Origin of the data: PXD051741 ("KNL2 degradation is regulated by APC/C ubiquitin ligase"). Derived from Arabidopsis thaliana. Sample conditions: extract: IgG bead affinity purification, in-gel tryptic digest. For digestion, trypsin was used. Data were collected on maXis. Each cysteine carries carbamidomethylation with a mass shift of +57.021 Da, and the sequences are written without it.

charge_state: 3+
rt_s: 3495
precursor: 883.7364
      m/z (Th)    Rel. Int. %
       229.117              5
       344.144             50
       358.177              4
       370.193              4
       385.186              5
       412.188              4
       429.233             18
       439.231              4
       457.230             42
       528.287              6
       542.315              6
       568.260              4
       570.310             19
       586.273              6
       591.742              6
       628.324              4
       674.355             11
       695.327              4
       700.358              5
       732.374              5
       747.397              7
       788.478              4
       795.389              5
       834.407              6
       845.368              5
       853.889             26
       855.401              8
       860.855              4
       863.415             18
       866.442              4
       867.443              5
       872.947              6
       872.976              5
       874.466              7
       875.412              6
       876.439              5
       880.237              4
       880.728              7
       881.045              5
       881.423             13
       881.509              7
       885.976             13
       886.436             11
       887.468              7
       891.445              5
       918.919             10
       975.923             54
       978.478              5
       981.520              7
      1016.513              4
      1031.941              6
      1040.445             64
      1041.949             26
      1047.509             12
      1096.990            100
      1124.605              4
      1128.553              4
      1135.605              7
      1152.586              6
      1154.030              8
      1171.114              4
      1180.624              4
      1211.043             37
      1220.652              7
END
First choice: DIDILEDEGDEDEVAKPEEFDVK
Confidence in the match: strong, 90%
Modified residues: none | Molecular formula: C113H173N25O48 | Calculated monoisotopic mass: 2648.1865 Da | Precursor mass error: +0.3 ppm | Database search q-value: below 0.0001 | Measured neutral mass: 2648.187 Da
Ions assigned: y7 863.415, y15++ 853.889, y17++ 975.923, y18++ 1040.445, y19++ 1096.990, y21++ 1211.043, b2 229.117, b3 344.144, b4 457.230, b5 570.310, y15-NH3++ 845.368, y18-NH3++ 1031.941, a4 429.233, a5 542.315